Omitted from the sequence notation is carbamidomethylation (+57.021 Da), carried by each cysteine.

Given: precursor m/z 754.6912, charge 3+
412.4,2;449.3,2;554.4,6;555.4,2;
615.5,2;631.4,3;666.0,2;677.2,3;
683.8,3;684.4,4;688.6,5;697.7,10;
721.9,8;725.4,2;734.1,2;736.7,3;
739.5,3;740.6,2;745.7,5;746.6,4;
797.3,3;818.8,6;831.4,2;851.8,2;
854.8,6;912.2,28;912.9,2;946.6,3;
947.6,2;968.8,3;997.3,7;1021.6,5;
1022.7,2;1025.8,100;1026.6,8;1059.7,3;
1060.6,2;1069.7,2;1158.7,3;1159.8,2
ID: VIGGIDDDFTANVMHPNQYR
ID confidence: 99%
Backbone bonds with an ion: 7 of 19
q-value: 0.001
Neutral mass: 2261.052 Da
Peak identities: y5 (677.2), y12++ (739.5), y15++ (912.2), y16++ (968.8), y17++ (997.3), y18++ (1025.8), y9 (1158.7), y9 isotope (1159.8)

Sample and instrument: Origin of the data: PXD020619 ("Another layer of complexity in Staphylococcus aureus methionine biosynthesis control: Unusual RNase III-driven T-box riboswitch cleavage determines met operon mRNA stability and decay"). Species sampled: Staphylococcus aureus subsp. aureus str. Newman. Conditions of this sample: strain: Newman; material: cells; medium: chemically defined medium without methionine; treatment: methionine addition after methionine deprivation; dose: 10 mM methionine; time: 240 min after methionine addition; method: Orbitrap Elite, label-free. The digest was prepared with trypsin. Spectra were acquired by CID fragmentation. MS2 resolution: low (0.5 m/z tolerance).